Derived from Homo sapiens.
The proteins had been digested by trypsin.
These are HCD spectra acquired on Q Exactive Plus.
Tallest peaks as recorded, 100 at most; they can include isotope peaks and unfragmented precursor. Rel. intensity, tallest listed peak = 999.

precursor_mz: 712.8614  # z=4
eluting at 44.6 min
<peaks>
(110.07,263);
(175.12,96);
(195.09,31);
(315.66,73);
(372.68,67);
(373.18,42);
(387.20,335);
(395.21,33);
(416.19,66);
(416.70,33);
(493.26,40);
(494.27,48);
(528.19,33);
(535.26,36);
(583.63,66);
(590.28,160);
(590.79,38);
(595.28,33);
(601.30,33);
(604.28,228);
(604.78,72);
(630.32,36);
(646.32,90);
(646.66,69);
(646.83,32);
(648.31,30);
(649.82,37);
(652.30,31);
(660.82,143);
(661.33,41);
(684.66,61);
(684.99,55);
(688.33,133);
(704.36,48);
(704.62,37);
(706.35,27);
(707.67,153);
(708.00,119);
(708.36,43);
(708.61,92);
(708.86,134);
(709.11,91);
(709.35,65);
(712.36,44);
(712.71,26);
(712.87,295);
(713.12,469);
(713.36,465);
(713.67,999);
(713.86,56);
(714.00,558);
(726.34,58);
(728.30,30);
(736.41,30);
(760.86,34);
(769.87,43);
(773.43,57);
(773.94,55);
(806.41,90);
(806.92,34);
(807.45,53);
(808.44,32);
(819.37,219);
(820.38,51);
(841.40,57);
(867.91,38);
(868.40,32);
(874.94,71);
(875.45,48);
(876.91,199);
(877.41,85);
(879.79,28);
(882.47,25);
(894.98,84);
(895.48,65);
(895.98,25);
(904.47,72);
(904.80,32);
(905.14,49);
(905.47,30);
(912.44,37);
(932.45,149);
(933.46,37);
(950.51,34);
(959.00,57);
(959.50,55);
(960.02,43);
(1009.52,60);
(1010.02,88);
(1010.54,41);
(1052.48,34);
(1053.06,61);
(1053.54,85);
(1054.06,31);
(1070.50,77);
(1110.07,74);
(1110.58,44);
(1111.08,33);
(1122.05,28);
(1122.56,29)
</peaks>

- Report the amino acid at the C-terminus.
  Arginine, i.e. R.

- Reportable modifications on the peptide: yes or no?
  Yes, it carries carbamidomethylation on C16.

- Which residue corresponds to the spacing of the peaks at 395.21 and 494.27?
  The observed gap, 99.06, agrees with the residue mass of valine (V), 99.07.

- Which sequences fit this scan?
  HGQLGHNSTQNELRPC(cam)LVAELVGYR [high]

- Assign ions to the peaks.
    175.12 y1+ +R
  395.21 y3+ +GY
  494.27 y4+ +V
  736.41 y6+ +EL
  807.45 y7+ +A
  773.43 y13++
  894.98 y15++ +NE
  959.00 y16++ +Q
  1009.52 y17++ +T
  1053.06 y18++ +S
  1110.07 y19++ +N
  904.47 y24+++
  195.09 b2+ +HG
  493.26 b5+ +QLG
  630.32 b6+ +H
  315.66 b6++
  372.68 b7++ +N
  416.19 b8++ +S
  932.45 b9+ +T
  652.30 b12++ +QNE
  648.31 b17+++
  950.51 y16-NH3++
  726.34 b7-H2O+
  708.36 precursor-H2O++++
  708.61 precursor-NH3++++
  712.87 precursor++++
  110.07 imm. H
  373.18 b7++ isotope
  416.70 b8++ isotope
  713.12 precursor++++ isotope
  713.36 precursor++++ 2nd isotope
  808.44 y7+ isotope
  895.48 y15++ isotope
  895.98 y15++ 2nd isotope
  904.80 y24+++ isotope
  933.46 b9+ isotope
  959.50 y16++ isotope
  1010.02 y17++ isotope
  1110.58 y19++ isotope
  1111.08 y19++ 2nd isotope

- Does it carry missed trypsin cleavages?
  No site was missed.